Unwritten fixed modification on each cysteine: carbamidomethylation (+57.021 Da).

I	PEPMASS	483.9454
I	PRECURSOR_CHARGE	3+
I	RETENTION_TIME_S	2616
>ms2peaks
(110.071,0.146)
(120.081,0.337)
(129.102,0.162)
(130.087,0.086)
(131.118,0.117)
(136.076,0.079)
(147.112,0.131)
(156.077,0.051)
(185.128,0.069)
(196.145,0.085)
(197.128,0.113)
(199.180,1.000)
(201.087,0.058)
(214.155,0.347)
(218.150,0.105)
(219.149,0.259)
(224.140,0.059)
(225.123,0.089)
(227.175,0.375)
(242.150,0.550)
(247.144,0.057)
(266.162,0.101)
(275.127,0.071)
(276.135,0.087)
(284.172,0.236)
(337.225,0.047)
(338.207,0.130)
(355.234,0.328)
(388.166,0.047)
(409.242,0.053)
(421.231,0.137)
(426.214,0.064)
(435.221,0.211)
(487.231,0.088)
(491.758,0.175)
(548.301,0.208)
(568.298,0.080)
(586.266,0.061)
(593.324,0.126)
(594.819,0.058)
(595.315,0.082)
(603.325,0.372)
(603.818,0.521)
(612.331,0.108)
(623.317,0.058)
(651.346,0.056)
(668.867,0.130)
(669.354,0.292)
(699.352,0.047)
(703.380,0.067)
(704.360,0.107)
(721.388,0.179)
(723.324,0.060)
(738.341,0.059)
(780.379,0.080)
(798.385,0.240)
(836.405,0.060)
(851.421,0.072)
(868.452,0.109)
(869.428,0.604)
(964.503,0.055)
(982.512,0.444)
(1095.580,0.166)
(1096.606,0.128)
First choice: ILQLLAETFHHK
Confidence in the match: 99%
Chemical formula: C68H108N18O17; Theoretical neutral mass: 1448.8140 Da; Precursor mass error: +0.3 ppm; Cleavages seen: 11 of 11; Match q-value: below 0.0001; Observed mass: 1448.814 Da; Residues whose order the peaks leave open: none
Labelled peaks:
imm H: 110.071
imm F: 120.081
y1-H2O: 129.102
y1-NH3: 130.087
y1: 147.112
LA internal: 185.128
a2: 199.180
AE internal: 201.087
LQ-CO internal: 214.155
b2: 227.175
LQ internal: 242.150
y2-H2O: 266.162
HH internal: 275.127
y4-NH3(2+): 276.135
y2: 284.172
b3-H2O: 337.225
b3-NH3: 338.207
b3: 355.234
y3: 421.231
y7-H2O(2+): 426.214
y7(2+): 435.221
y8(2+): 491.758
y9(2+): 548.301
y4: 568.298
y10-H2O(2+): 603.325
y10-NH3(2+): 603.818
y10(2+): 612.331
y5-H2O: 651.346
y11(2+): 668.867
y5: 669.354
y6-H2O: 780.379
y6: 798.385
y7-H2O: 851.421
y7: 869.428
y8-H2O: 964.503
y8: 982.512
y9: 1095.580

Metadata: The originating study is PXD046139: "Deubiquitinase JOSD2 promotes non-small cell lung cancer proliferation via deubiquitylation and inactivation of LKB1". Sample from Homo sapiens. Recorded for this sample: material: cell lysate affinity pull-down. Proteins were subjected to digestion with trypsin. Spectra from Q Exactive Plus, fragmentation method HCD.